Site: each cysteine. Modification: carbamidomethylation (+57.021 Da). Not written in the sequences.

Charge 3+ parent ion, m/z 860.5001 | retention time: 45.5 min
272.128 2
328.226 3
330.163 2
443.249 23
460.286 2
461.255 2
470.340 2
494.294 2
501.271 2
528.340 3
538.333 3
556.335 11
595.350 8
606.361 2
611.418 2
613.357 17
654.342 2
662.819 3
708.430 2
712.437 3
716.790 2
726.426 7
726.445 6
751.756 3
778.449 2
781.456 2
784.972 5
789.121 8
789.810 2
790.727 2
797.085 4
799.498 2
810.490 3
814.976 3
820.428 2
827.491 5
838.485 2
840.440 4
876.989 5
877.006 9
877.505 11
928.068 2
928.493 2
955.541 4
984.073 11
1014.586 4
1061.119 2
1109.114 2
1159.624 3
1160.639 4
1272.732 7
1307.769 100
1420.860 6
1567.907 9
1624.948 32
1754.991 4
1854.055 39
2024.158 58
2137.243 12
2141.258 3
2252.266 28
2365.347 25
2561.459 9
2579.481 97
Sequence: TLLDLGLTQGFLPPPPRPAAHVLR [very high]
Monoisotopic mass: 2578.4748 Da; Cleavages seen: 12 of 23; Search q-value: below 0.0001; Source protein: N-succinylarginine dihydrolase 1 (astB1, Q9AAL4); Residues: 50-73
Labelled peaks: 328.226 = b3+ | 443.249 = b4+ | 460.286 = y8++ | 528.340 = a5+ | 538.333 = b5-H2O+ | 556.335 = b5+ | 595.350 = b6-H2O+ | 613.357 = b6+ | 708.430 = b7-H2O+ | 726.445 = b7+ | 789.121 = y22+++ | 799.498 = a8+ | 827.491 = b8+ | 877.006 = y16++ | 877.505 = y16++ 13C | 955.541 = b9+ | 984.073 = y18++ | 1159.624 = b11+ | 1272.732 = b12+ | 1307.769 = y12+ | 1420.860 = y13+ | 1567.907 = y14+ | 1624.948 = y15+ | 1854.055 = y17+ | 2024.158 = y19+ | 2137.243 = y20+ | 2252.266 = y21+ | 2365.347 = y22+ | 2579.481 = p+

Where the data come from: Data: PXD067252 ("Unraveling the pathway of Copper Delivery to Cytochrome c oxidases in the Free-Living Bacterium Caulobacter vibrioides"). Species sampled: Caulobacter vibrioides NA1000. Experimental condition: strain: NA1000; material: whole cells. Enzyme: trypsin. The instrument in this experiment was timsTOF Pro.